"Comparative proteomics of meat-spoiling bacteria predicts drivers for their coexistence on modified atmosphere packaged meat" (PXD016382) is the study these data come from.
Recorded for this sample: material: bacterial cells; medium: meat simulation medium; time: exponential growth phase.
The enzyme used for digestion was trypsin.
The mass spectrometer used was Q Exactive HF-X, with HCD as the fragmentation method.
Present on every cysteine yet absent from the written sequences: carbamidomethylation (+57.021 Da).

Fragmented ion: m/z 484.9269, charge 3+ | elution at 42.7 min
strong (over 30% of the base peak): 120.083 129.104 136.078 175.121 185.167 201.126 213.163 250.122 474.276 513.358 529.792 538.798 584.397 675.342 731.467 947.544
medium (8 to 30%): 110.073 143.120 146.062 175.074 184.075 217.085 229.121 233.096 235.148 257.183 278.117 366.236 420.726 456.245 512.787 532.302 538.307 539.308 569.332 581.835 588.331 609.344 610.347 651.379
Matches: {"NYVESEFAPLKR": "confident"}
Formula: C66H101N17O20
Theoretical neutral mass: 1451.7409 Da
Mass error: +12.4 ppm
Intensity explained: 60%
Bonds covered: 7 of 11
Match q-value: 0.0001
Protein's organism: Carnobacterium maltaromaticum
Order not shown by the fragments: N1-Y2, S5-E6, P9-K11
Ion assignments: 250.12 is a2; 513.36 is y4; 136.08 is Imm-Y; 120.08 is Imm-F; 175.12 is y1; 584.40 is y5; 731.47 is y6; 529.79 is y9-H2O++; 201.13 is internal VE-CO; 947.54 is y8; 474.28 is y8++; 538.80 is y9++; 229.12 is internal VE; 278.12 is b2; 588.33 is y10++; 257.18 is y4++; 217.09 is internal ES; 366.24 is y6++